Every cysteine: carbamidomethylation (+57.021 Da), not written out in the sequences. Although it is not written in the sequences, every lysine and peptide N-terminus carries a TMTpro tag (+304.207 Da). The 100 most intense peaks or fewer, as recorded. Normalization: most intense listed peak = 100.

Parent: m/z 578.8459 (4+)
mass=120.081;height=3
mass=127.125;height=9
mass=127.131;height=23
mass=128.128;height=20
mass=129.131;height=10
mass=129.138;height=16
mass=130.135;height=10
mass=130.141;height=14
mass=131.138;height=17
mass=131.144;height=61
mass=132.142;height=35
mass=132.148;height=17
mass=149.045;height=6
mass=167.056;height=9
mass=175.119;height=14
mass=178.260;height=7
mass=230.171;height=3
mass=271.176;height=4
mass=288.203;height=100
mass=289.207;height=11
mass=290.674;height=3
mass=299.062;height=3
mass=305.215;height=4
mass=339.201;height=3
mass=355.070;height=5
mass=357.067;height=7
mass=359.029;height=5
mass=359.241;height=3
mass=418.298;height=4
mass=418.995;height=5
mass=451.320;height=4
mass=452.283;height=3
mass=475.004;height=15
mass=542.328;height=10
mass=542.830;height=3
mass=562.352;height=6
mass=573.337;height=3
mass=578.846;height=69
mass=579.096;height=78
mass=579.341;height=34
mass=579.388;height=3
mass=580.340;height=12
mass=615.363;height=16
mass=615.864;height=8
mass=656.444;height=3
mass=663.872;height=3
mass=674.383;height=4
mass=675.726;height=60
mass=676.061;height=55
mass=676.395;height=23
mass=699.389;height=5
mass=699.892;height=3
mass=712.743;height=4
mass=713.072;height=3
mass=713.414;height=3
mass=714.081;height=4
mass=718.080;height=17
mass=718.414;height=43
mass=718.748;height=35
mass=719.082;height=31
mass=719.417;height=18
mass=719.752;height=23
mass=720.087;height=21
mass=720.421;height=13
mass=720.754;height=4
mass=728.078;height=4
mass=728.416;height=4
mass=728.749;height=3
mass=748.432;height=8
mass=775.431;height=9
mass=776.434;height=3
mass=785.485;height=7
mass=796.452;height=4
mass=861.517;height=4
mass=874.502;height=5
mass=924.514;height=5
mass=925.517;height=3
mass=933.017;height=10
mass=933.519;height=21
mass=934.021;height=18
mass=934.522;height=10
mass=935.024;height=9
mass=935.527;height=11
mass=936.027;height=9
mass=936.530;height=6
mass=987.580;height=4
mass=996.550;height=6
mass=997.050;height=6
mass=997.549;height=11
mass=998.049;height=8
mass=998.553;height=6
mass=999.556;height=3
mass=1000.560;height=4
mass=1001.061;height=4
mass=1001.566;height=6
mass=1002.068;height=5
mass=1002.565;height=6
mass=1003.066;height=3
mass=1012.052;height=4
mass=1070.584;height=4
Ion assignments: 175.119 is y1, 288.203 is y2, 542.328 is y6(2+), 663.872 is y8(2+), 699.389 is y9(2+), 418.298 is b1, 615.363 is b8(2+), 675.726 is b12(3+), 271.176 is y2-NH3, 656.444 is b3-NH3, 785.485 is b4-NH3, 578.846 is precursor(4+), 796.452 is DFKT internal, 120.081 is F immonium, 305.215 is tag ion, 127.125 is reporter, 127.131 is reporter, 128.128 is reporter, 129.131 is reporter, 129.138 is reporter, 130.135 is reporter, 130.141 is reporter, 131.138 is reporter, 131.144 is reporter, 132.142 is reporter, 132.148 is reporter, 289.207 is y2 13C, 542.830 is y6(2+) 13C, 579.096 is precursor(4+) 13C, 615.864 is b8(2+) 13C, 676.061 is b12(3+) 13C, 676.395 is b12(3+) 13C2, 699.892 is y9(2+) 13C
Peptide: LVREIAQDFKTDLR (99%)
Precursor mass error: +1.5 ppm; Matched intensity: 55%; Backbone bonds with an ion: 6 of 13; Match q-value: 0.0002; Precursor neutral mass: 2311.354 Da
Probable co-eluting peptide: FQPALVTTVDALR/3 at m/z 579.01, with 359.241 is y3, 573.337 is y5, 580.340 is b2, 674.383 is y6, 748.432 is b4, 775.431 is y7, 861.517 is b5, 874.502 is y8, 987.580 is y9

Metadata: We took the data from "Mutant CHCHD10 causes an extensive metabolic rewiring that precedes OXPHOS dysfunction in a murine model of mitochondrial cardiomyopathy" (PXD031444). Sample: Mus musculus. Experimental condition: material: heart. The peptides come from proteins digested with trypsin. Measured on Orbitrap Fusion Lumos (HCD).